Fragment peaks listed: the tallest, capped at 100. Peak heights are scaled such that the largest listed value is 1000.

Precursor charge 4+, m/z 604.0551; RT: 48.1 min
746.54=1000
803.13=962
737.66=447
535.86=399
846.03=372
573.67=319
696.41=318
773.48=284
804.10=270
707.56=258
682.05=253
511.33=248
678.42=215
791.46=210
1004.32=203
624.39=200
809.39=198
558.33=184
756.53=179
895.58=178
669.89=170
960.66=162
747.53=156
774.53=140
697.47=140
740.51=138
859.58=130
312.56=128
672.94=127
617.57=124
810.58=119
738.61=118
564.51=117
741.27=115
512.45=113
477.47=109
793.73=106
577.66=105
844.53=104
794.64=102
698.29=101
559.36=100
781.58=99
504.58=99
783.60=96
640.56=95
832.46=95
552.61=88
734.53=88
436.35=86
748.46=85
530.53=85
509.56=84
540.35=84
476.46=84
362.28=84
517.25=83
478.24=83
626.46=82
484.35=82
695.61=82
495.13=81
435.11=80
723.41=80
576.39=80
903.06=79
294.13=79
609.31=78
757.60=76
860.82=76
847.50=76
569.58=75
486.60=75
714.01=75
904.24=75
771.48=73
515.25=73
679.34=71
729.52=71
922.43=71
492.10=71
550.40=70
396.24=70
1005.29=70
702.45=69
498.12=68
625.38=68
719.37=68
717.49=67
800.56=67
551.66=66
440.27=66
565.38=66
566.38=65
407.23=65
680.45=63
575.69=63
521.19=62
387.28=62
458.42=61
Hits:
1. GHVLSDSLIEEHDEEVLNHLK [99%]
Mods: none; Chemical formula: C104H165N29O37; Calculated monoisotopic mass: 2412.1921 Da; Explained intensity: 45%; Bonds covered: 13 of 20; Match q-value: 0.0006; Protein match: Nucleosome assembly protein (TCDM_14158, V5BX23); Position in protein: 137-157; Residues whose order the peaks leave open: G1-V3, H12-E14, N18-K21
Peak labels: 294.13 -> b3, 407.23 -> b4, 511.33 -> y4, 512.45 -> y4 isotope, 535.86 -> y13+++, 573.67 -> y14+++, 609.31 -> b6, 617.57 -> y10++, 624.39 -> y5, 625.38 -> y5 isotope, 682.05 -> y11++, 696.41 -> b7, 697.47 -> b7 isotope, 723.41 -> y6, 746.54 -> y12++, 781.58 -> b14++, 791.46 -> b8-H2O, 803.13 -> y13++, 809.39 -> b8, 810.58 -> b8 isotope, 846.03 -> b15++, 859.58 -> y14++, 895.58 -> b16++, 903.06 -> y15++, 922.43 -> b9, 960.66 -> y16++, 1004.32 -> y17++

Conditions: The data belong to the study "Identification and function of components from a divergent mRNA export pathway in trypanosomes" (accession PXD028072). Organism of origin: Trypanosoma cruzi Dm28c. Affinity-purified proteins were run into 4–12% NuPAGE gel, silver-stained, excised and digested in-gel with trypsin; peptides were analysed by nano LC-MS/MS on C18 with an Orbitrap (data-dependent CID). Recorded for this sample: strain: Dm28c; treatment: pull-down bait TcSub2. Protein cleavage by trypsin. The data come from LTQ Orbitrap XL ETD. Fragment tolerance: 0.5 m/z.